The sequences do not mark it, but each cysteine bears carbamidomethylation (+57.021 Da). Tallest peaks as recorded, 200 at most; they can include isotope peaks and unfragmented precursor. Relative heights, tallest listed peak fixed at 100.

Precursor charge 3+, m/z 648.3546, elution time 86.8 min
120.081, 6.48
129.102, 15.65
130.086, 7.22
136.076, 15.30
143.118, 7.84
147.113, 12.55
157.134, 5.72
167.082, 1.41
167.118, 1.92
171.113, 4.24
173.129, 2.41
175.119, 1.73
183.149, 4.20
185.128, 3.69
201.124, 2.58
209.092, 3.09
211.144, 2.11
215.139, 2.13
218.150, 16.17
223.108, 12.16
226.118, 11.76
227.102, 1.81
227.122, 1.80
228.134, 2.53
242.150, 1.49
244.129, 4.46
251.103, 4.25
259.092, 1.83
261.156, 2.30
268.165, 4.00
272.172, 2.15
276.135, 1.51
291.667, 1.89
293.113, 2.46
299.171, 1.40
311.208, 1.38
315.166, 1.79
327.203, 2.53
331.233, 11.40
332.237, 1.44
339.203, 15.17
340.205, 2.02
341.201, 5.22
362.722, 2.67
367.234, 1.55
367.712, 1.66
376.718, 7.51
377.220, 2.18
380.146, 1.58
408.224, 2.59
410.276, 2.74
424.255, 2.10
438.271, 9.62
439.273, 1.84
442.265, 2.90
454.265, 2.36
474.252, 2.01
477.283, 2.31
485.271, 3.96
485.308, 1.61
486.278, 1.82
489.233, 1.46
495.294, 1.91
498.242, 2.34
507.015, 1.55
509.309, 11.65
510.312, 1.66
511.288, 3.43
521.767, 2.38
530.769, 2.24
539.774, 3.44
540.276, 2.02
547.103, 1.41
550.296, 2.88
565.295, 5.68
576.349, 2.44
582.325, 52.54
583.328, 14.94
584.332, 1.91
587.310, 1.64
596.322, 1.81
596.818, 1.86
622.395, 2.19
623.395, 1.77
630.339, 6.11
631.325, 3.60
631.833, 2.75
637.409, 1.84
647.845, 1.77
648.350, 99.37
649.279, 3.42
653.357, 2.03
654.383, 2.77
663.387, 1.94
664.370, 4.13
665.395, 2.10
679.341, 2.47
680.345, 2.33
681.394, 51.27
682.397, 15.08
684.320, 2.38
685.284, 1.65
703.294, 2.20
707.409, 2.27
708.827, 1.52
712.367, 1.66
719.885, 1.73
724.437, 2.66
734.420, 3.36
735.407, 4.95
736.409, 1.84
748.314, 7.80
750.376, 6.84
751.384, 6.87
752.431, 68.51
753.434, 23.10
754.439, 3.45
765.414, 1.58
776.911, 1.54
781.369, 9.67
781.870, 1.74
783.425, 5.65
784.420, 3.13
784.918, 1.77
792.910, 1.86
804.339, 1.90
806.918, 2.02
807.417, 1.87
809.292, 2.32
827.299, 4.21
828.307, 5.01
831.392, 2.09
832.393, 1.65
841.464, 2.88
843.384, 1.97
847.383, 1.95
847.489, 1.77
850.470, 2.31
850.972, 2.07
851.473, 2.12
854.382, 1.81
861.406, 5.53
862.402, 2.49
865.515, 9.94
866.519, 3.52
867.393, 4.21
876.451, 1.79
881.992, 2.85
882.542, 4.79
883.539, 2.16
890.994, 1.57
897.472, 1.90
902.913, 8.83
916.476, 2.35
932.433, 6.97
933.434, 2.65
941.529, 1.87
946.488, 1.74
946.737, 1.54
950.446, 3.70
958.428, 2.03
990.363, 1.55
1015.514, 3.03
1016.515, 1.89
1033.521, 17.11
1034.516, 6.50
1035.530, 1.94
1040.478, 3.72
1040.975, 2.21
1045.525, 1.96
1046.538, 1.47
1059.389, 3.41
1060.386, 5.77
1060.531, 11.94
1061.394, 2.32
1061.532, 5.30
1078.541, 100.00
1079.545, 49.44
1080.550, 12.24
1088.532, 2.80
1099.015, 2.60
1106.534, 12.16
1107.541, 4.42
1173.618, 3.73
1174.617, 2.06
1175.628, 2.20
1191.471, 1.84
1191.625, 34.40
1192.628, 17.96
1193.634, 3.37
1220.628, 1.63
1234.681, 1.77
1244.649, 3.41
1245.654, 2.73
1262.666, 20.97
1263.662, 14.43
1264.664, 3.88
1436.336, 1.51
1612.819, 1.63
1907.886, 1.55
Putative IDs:
- DKPLGAVALKSYEEE(-h2o)LAK, 0.70
- DKPLGAVALKSYE(-h2o)EELAK, 0.05
- DKPLGAVALKSYEE(-h2o)ELAK, 0.05
Localization is not certain.
From protein: Maltose/maltodextrin-binding periplasmic protein (malE, P0AEX9); Position in protein: 322-339; Neutral mass: 1942.042 Da
Matched peaks for the first candidate:
147.11: y1
218.15: y2
331.23: y3
442.27: y4
950.45: y8
1078.54: y9
539.77: y9(2+)
1191.63: y10
596.32: y10(2+)
1262.67: y11
850.47: y16(2+)
244.13: b2
454.27: b4
511.29: b5
582.33: b6
291.67: b6(2+)
681.39: b7
341.20: b7(2+)
752.43: b8
376.72: b8(2+)
865.52: b9
1612.82: b15
806.92: b15(2+)
129.10: y1-H2O
130.09: y1-NH3
201.12: y2-NH3
424.26: y4-H2O
932.43: y8-H2O
1060.53: y9-H2O
530.77: y9-H2O(2+)
1173.62: y10-H2O
587.31: y10-H2O(2+)
1244.65: y11-H2O
841.46: y16-H2O(2+)
226.12: b2-H2O
227.10: b2-NH3
565.30: b6-NH3
663.39: b7-H2O
664.37: b7-NH3
734.42: b8-H2O
735.41: b8-NH3
367.71: b8-H2O(2+)
724.44: a8
648.35: prec(3+)
143.12: internal LG-CO
157.13: internal AL-CO
171.11: internal LG
183.15: internal PL-CO
185.13: internal AL
211.14: internal PL
223.11: internal SY-CO
228.13: internal GAV
242.15: internal LGA
251.10: internal SY
259.09: internal EE
268.17: internal PLG
293.11: internal YE
299.17: internal GAVA
339.20: internal PLGA
380.15: internal SYE
438.27: internal PLGAV
509.31: internal PLGAVA
136.08: Imm-Y
227.12: b2-H2O iso1
332.24: y3 iso1
340.21: internal PLGA iso1
377.22: b8(2+) iso1
439.27: internal PLGAV iso1
510.31: internal PLGAVA iso1
540.28: y9(2+) iso1
583.33: b6 iso1
584.33: b6 iso2
682.40: b7 iso1
736.41: b8-NH3 iso1
753.43: b8 iso1
754.44: b8 iso2
807.42: b15(2+) iso1
850.97: y16(2+) iso1
851.47: y16(2+) iso2
866.52: b9 iso1
933.43: y8-H2O iso1
1061.53: y9-H2O iso1
1079.55: y9 iso1
1080.55: y9 iso2
1174.62: y10-H2O iso1
1175.63: y10-H2O iso2
1192.63: y10 iso1
1193.63: y10 iso2
1245.65: y11-H2O iso1
1263.66: y11 iso1
1264.66: y11 iso2

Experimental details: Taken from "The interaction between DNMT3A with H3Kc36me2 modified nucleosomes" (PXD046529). The biological material was derived from Homo sapiens. Experimental condition: material: recombinant DNMT3A1 (1-427) in complex with H3Kc36me2 nucleosomes; treatment: EDC/sulfo-NHS cross-linking; extract: gel bands above DNMT3A1 1-427, tryptic digest. Proteolysis was carried out with trypsin. Measured on Orbitrap Fusion Lumos.